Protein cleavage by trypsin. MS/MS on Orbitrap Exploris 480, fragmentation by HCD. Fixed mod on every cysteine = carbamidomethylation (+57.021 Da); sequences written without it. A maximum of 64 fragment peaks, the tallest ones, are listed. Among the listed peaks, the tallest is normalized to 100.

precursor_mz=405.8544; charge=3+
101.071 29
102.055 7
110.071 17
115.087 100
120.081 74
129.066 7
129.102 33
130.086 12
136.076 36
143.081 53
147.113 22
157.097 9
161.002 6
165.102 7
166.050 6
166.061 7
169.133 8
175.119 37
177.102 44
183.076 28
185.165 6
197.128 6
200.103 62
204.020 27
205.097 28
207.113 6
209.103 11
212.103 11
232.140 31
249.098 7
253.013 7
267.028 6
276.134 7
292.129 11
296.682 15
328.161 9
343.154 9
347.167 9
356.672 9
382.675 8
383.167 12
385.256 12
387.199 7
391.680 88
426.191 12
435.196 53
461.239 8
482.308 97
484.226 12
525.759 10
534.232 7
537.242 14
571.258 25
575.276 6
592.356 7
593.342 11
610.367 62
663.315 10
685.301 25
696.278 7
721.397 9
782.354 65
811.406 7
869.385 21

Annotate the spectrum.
{"175.119": "y1 +R", "232.140": "y2 +G", "484.226": "y4 +HD", "571.258": "y5 +S", "685.301": "y6 +N", "343.154": "y6^2+", "782.354": "y7 +P", "391.680": "y7^2+", "537.242": "y10^2+ +GFS", "143.081": "b2 +AA", "200.103": "b3 +G", "347.167": "b4 +F", "869.385": "b9", "435.196": "b9^2+", "382.675": "y7-H2O^2+", "383.167": "y7-NH3^2+", "426.191": "b9-H2O^2+", "115.087": "a2", "101.071": "internal AG-CO", "129.066": "internal AG", "177.102": "internal GF-CO", "205.097": "internal GF", "212.103": "internal PN", "276.134": "internal AGF", "292.129": "internal GFS", "110.071": "Imm-H", "120.081": "Imm-F"}

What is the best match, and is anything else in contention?
AAGFSPNSHDGR
How sure: almost certain, 99%

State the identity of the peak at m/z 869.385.
The peak at m/z 869.385 is b9: the first 9 residues (AAGFSPNSH), charge 1+.

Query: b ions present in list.
b2, b3, b4 and b9.